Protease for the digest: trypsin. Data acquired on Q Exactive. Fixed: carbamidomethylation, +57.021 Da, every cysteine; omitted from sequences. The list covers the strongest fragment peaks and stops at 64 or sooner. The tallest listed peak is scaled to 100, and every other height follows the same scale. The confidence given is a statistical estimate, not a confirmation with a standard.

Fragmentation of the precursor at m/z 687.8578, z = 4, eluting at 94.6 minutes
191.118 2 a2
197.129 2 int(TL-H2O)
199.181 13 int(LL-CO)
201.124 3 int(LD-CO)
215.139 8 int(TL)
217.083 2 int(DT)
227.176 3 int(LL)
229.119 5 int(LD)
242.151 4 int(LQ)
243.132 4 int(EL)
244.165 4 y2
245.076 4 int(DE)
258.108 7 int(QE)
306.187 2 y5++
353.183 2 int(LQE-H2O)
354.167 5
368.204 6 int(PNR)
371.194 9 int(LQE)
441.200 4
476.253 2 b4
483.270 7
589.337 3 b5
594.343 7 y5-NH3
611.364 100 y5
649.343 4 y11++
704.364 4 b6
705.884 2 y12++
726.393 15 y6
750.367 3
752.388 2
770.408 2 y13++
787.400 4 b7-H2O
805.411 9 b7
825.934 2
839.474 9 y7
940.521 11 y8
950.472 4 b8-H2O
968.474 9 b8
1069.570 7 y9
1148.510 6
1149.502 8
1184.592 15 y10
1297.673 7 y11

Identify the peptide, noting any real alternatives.
AFKELDTYLQELLDETLDPNRPK
Assignment confidence: very strong

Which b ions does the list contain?
b4, b5, b6, b7 and b8.

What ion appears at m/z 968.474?
That peak, m/z 968.474, is b8: the first 8 residues (AFKELDTY), charge 1+.

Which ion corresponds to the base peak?
The signal at m/z 611.364 corresponds to y5, namely the last 5 residues (PNRPK), charge 1+.

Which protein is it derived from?
Cytochrome P450 83B1 (CYP83B1, O65782), residues 239 to 261; it is shared, with other genes numbering 1.